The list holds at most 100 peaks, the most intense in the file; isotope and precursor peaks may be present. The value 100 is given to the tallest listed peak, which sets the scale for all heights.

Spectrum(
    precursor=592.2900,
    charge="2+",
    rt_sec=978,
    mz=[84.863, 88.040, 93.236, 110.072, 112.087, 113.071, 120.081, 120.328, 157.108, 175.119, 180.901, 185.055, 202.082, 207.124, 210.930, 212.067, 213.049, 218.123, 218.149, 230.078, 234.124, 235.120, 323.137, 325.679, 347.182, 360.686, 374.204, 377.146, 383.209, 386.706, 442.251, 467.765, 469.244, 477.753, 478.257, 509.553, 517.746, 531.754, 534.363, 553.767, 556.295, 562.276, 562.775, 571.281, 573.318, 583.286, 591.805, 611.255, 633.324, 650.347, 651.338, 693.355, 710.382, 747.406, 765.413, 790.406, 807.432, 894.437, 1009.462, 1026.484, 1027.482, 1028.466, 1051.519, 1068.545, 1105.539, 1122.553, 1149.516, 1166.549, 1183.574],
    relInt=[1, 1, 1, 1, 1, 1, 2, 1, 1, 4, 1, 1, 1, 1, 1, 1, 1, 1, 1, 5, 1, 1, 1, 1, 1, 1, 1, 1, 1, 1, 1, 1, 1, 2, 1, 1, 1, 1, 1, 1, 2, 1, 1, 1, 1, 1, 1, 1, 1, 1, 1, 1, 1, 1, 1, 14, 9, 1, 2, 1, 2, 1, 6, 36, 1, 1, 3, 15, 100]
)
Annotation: a1 = 88.040, imm. H = 110.072, imm. R-NH3 = 112.087, imm. F = 120.081, y1-H2O = 157.108, y1 = 175.119, a2 = 202.082, PH-CO internal = 207.124, b2-H2O = 212.067, b2-NH3 = 213.049, b2 = 230.078, PH internal = 235.120, y5-NH3²⁺ = 347.182, b3 = 377.146, y3-NH3 = 442.251, y7-NH3²⁺ = 469.244, y7²⁺ = 477.753, y7²⁺ isotope = 478.257, y4-NH3 = 556.295, y4 = 573.318, precursor-H2O²⁺ = 583.286, b5 = 611.255, PHNQR internal = 633.324, y5-NH3 = 693.355, y5 = 710.382, y6-NH3 = 790.406, y6 = 807.432, b8 = 1009.462, y8-NH3 = 1051.519, y8 = 1068.545, precursor = 1183.574
Top candidate: DNFPHNQRR [firm, 99%]
Mods: none; Chemical formula: C49H74N20O15; Calculated monoisotopic mass: 1182.5643 Da; Bond coverage: 6 of 8; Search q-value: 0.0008; From protein: Translin-associated protein X (TSNAX, Q99598)

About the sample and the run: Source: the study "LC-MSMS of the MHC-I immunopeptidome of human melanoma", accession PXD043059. Species: Homo sapiens. Tissue or cell lysis in CHAPS buffer, MHC I immunoprecipitation with W6/32 antibody beads, acid elution, C18 stage-tip peptide isolation; nanoLC-MS/MS on Orbitrap (Q Exactive HF / HF-X), positive mode, data-dependent acquisition. Sample details: extract: MHC class I immunoprecipitated peptides. Peptides analyzed as is, no protease digest.